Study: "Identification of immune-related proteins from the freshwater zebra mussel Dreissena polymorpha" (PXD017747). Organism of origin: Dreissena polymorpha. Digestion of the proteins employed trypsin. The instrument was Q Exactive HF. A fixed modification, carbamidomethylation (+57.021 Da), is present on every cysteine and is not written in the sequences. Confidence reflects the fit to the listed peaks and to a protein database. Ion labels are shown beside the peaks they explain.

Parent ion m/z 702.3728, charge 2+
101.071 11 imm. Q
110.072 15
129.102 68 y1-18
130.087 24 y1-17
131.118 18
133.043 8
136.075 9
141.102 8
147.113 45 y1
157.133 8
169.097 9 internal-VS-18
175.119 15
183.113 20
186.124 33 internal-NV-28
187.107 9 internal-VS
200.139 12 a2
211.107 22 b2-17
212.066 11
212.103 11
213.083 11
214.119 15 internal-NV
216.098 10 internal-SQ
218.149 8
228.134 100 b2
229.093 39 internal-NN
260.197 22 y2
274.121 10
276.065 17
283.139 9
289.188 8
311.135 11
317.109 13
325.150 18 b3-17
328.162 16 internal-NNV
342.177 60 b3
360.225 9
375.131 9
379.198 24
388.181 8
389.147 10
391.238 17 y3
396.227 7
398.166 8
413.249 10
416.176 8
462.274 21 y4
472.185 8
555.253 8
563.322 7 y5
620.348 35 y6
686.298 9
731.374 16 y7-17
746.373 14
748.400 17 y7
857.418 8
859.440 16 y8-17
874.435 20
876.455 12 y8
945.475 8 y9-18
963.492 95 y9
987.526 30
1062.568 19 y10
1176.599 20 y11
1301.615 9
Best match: INNVSQQGTAMIK
Chance of being right: 99%
Not ruled out: none
Mods: none
Monoisotopic mass: 1402.7238 Da
Explained intensity: 66%
Bond coverage: 11 of 12
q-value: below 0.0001
Order not fixed by the main ion series: I1-N2
Looks chimeric with: SDNVIQSNEQLR (2+, m/z 701.85): 175.12 [y1], 317.11 [b3], 416.18 [b4], 874.44 [y7], 987.53 [y8]